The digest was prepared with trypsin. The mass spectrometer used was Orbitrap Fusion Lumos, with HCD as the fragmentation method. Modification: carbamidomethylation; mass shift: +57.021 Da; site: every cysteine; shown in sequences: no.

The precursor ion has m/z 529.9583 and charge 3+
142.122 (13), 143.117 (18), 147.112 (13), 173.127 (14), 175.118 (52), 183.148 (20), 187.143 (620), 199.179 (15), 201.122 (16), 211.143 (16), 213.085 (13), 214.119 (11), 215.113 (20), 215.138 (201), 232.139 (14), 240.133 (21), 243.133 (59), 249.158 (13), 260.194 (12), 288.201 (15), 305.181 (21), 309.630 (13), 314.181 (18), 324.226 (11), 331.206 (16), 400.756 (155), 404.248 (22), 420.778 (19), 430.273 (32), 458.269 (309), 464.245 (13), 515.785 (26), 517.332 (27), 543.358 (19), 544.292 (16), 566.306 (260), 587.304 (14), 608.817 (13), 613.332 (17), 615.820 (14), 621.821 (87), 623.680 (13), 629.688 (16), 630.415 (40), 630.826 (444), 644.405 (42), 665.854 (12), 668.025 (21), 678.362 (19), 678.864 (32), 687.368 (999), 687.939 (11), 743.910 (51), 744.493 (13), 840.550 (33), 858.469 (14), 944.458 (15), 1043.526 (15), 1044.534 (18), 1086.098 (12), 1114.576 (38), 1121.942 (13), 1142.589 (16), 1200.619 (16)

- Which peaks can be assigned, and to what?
  175.12 = y1+, 187.14 = a2+, 215.11 = y2-NH3+, 215.14 = b2+, 232.14 = y2+, 243.13 = int(IE), 314.18 = y3-NH3+, 331.21 = y3+, 400.76 = y7++, 430.27 = y4+, 458.27 = y8++, 515.79 = y9++, 543.36 = y5+, 566.31 = y10++, 621.82 = y11-H2O++, 630.83 = y11++, 644.41 = y6+, 678.36 = y12-H2O++, 678.86 = b12++, 687.37 = y12++, 743.91 = y13++, 944.46 = b8+, 1114.58 = y10-NH3+

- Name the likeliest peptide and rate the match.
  {"TLIETDDRTIVVGR": "99%"}

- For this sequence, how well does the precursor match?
  That is an error of -6.1 ppm, since the calculated m/z is 529.9615.

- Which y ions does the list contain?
  y1, y2, y3, y4, y5, y6, y7, y8, y9, y10, y11, y12 and y13.